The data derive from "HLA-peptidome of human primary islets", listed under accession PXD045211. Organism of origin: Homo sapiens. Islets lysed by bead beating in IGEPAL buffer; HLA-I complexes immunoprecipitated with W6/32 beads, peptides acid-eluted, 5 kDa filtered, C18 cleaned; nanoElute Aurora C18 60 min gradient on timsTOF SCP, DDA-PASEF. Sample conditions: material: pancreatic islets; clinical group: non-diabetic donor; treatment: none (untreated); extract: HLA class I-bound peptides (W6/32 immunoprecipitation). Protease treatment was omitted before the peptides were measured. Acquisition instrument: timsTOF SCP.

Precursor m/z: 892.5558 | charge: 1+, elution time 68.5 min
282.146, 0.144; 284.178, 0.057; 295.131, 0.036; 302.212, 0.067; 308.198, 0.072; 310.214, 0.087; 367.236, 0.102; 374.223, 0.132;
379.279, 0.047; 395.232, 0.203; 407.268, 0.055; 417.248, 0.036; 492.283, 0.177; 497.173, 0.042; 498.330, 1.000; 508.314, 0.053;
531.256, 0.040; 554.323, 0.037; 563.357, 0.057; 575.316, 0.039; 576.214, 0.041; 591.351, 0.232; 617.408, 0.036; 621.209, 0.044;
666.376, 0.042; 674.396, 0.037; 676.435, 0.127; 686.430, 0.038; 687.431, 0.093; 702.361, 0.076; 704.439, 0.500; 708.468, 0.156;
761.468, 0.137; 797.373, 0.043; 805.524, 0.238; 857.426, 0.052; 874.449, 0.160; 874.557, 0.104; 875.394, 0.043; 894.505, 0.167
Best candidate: SPPLPVLGL
How sure: 0.99
Other candidates: none
Modifications: none | Calculated mass: 891.5430 Da | Explained intensity: 73% | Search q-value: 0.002 | Source protein: Dual specificity protein phosphatase 6 (DUSP6, Q16828) | Location: 159-167 | Neutral mass: 891.549 Da | Stretches of unproven order: none
Interpreted peaks: 282.146 -> b3, 302.212 -> y3, 308.198 -> internal-PPL, 310.214 -> internal-LPV, 367.236 -> a4, 395.232 -> b4, 407.268 -> internal-PLPV, 492.283 -> b5, 498.330 -> y5, 563.357 -> a6, 591.351 -> b6, 617.408 -> internal-PPLPVL, 676.435 -> a7, 686.430 -> b7-H2O, 704.439 -> b7, 708.468 -> y7, 761.468 -> b8, 805.524 -> y8, 874.557 -> precursor-H2O